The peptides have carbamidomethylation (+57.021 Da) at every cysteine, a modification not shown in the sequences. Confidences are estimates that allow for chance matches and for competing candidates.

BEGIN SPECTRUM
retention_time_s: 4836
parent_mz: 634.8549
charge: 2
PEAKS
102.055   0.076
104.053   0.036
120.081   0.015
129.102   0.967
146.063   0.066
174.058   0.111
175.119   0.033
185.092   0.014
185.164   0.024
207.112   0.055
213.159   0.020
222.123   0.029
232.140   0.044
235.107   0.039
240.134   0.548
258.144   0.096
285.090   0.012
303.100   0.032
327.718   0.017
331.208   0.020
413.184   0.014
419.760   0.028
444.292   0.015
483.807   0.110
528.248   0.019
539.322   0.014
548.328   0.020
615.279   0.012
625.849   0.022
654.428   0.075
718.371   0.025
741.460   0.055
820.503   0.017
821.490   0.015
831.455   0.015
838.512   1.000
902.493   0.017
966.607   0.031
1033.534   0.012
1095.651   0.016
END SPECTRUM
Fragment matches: y_1 = 175.119, y_2 = 232.140, y_3 = 331.208, y_4 = 444.292, y_6 = 654.428, y_6 2+ = 327.718, y_7 = 741.460, y_8 = 838.512, y_8 2+ = 419.760, y_9 = 966.607, y_9 2+ = 483.807, y_10 = 1095.651, y_10 2+ = 548.328, b_1 = 174.058, b_2 = 303.100, b_4 = 528.248, b_5 = 615.279, y_8-H2O = 820.503, y_8-NH3 = 821.490, y_10-H2O 2+ = 539.322, b_2-H2O = 285.090, b_3-H2O = 413.184, a_1 = 146.063, p-H2O 2+ = 625.849, PS internal = 185.092, LV-CO internal = 185.164, LV internal = 213.159, EK-H2O internal = 240.134, EK internal = 258.144, E immonium = 102.055, M immonium = 104.053
Best candidate: (ac)-MEKPSPLLVGR, probability 0.99
Mods: acetylation on the N-terminus; Elemental formula: C56H97N15O16S; Precursor mass error: -0.5 ppm; Matched intensity: 69%; Observed mass: 1267.695 Da; Order taken from the database: P6-L7

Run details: The biological material was derived from Homo sapiens. The sample: method: strong cation exchange fractionation; extract: strong cation exchange peptide fraction; fraction: SCX fraction 4. How were the ions fragmented? By HCD.